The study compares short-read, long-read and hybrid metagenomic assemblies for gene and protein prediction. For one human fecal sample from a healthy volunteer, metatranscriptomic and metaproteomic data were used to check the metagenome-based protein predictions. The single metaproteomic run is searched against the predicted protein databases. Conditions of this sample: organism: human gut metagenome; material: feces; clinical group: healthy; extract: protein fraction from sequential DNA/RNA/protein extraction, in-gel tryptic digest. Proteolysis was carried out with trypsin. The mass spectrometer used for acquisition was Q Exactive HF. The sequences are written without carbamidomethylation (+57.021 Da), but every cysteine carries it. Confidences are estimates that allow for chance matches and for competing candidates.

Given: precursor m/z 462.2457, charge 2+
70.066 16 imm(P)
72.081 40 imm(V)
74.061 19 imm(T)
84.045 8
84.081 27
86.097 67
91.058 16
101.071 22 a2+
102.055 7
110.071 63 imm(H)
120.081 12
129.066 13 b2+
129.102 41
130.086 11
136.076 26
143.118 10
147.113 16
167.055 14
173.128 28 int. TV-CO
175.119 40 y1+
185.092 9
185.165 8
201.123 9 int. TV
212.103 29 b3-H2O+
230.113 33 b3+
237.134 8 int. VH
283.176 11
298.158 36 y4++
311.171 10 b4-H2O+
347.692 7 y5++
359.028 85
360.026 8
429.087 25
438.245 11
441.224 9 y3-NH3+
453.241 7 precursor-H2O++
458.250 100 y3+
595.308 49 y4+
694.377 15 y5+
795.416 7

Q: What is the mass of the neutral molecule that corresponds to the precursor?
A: 922.477 Da. Working: subtract the proton mass 1.00728 from the m/z, then multiply by 2.

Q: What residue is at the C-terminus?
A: Arginine, written R.

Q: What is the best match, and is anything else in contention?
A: GATVHPWR
Chance of being right: 0.99

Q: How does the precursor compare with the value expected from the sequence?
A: The error is -0.5 ppm, given a calculated m/z of 462.2459.